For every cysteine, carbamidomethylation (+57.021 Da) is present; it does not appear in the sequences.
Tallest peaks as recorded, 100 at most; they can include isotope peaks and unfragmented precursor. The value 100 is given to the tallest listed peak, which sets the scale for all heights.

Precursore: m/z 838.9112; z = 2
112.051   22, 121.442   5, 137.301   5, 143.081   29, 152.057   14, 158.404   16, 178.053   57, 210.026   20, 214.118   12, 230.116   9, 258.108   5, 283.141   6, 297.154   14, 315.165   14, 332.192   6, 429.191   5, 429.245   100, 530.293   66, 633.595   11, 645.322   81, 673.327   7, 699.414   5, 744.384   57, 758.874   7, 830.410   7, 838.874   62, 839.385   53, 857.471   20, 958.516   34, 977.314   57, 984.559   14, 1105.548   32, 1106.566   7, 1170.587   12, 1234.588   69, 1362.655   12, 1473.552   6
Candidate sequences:
1. AAATQEM(ox)TLVDTPNAK (confidence 99%)
Modifications: oxidation on M7 | Formula: C69H117N19O27S | Monoisotopic mass: 1675.8087 Da | Precursor mass error: -0.5 ppm | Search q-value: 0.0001 | Protein: Proline--tRNA ligase (proS, Q8X8W2) | Protein positions: 246-261 | Taxon: Escherichia coli | Observed mass: 1675.808 Da | Order not fixed by the main ion series: N14-K16
Peak labels: 143.081: b_2, 214.118: b_3, 258.108: internal QE, 283.141: internal PNA, 297.154: b_4-H2O, 315.165: b_4, 332.192: y_3, 429.245: y_4, 530.293: y_5, 645.322: y_6, 744.384: y_7, 758.874: y_14-H2O(2+), 857.471: y_8, 958.516: y_9, 1105.548: y_10, 1234.588: y_11, 1362.655: y_12

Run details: Organism: Escherichia coli. Conditions of this sample: strain: chi1488 (minicell-producing); material: minicells (cell poles); extract: anti-GFP pull-down of MS2-GFP-bound RNA, on-bead tryptic digest. Digestion of the proteins employed trypsin. Spectrometer: Q Exactive Plus. Fragments with a clear isotope pattern were recalculated as singly charged ions.